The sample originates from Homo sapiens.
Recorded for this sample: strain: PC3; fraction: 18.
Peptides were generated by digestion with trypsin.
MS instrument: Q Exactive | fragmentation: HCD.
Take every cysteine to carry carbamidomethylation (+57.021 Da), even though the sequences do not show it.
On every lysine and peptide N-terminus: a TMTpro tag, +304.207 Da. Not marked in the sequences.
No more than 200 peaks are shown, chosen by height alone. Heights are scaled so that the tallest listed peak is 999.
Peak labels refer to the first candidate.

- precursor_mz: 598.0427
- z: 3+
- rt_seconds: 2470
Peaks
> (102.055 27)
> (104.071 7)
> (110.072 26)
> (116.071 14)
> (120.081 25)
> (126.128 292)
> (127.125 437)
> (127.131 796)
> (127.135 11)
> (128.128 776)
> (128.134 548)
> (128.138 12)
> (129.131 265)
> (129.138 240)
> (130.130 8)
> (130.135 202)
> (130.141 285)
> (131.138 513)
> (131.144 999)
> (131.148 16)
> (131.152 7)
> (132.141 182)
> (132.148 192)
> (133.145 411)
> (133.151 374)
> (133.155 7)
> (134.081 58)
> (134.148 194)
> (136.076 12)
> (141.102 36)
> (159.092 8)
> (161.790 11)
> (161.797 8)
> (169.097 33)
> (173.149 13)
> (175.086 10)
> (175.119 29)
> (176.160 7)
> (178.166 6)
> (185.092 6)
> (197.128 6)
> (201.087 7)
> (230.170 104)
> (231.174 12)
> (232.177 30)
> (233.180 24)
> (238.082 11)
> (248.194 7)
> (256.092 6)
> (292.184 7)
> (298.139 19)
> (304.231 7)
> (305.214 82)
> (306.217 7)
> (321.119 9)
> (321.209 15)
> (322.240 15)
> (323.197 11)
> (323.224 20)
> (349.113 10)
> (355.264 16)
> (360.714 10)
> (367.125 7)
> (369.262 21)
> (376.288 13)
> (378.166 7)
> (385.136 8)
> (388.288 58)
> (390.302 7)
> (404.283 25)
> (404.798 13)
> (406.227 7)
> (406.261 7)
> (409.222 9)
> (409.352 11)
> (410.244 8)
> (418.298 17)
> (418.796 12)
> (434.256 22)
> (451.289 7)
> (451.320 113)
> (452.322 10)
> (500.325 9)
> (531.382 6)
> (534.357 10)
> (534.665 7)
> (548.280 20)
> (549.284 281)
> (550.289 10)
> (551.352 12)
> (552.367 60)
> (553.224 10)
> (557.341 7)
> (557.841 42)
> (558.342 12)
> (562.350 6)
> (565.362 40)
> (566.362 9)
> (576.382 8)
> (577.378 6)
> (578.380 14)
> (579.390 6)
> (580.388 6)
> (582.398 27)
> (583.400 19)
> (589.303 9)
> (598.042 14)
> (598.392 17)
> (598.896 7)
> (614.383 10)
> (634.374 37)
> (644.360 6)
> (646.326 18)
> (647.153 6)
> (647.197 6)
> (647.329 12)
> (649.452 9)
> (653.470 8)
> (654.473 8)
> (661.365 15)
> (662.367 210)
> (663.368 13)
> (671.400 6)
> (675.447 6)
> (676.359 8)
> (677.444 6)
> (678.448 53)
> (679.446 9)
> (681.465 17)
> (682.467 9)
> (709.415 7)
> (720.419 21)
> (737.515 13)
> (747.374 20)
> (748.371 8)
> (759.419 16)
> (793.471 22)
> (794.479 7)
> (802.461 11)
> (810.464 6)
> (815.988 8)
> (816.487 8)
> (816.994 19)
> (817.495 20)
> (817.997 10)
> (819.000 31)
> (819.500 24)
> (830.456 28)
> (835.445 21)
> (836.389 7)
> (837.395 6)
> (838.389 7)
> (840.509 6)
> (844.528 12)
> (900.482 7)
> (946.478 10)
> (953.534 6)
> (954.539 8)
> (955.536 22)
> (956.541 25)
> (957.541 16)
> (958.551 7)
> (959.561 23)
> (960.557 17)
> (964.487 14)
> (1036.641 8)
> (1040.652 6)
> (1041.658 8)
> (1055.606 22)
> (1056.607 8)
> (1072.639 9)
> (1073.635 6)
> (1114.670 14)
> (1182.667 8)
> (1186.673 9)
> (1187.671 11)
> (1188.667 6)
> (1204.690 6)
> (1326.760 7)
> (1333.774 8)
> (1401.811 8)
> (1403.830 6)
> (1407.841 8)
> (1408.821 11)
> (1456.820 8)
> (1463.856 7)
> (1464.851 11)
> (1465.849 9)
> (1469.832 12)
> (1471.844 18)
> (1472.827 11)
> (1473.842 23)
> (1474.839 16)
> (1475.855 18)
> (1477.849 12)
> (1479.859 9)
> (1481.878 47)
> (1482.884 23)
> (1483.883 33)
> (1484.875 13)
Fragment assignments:
| m/z | ion |
|---|---|
| 451.320 | y1 +K |
| 565.362 | y2 +N |
| 678.448 | y3 +L |
| 793.471 | y4 +D |
| 956.541 | y5 +Y |
| 1055.606 | y6 +V |
| 737.515 | b1 +K |
| 369.262 | b1^2+ |
| 500.325 | b3^2+ +VY |
| 1114.670 | b4 +D |
| 557.841 | b4^2+ |
| 614.383 | b5^2+ +L |
| 671.400 | b6^2+ +N |
| 598.042 | p^3+ |
| 136.076 | imm. Y |
| 305.214 | intact tag |
| 126.128 | reporter ion |
| 127.125 | reporter ion |
| 127.131 | reporter ion |
| 127.135 | reporter ion |
| 128.128 | reporter ion |
| 128.134 | reporter ion |
| 128.138 | reporter ion |
| 129.131 | reporter ion |
| 129.138 | reporter ion |
| 130.130 | reporter ion |
| 130.135 | reporter ion |
| 130.141 | reporter ion |
| 131.138 | reporter ion |
| 131.144 | reporter ion |
| 131.148 | reporter ion |
| 132.141 | reporter ion |
| 132.148 | reporter ion |
| 133.145 | reporter ion |
| 133.151 | reporter ion |
| 133.155 | reporter ion |
| 134.148 | reporter ion |
| 306.217 | intact tag iso1 |
| 452.322 | y1 iso1 |
| 558.342 | b4^2+ iso1 |
| 566.362 | y2 iso1 |
| 679.446 | y3 iso1 |
| 794.479 | y4 iso1 |
| 957.541 | y5 iso1 |
| 958.551 | y5 iso2 |
| 1056.607 | y6 iso1 |
Leading candidate: KVYDLNK
Confidence in the match: 99%
Modifications: only the fixed ones
Molecular formula: C64[13C]21H141N13[15N]6O21
Precursor error: -0.7 ppm
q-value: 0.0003
Measured neutral mass: 1791.106 Da
Residues whose order the peaks leave open: none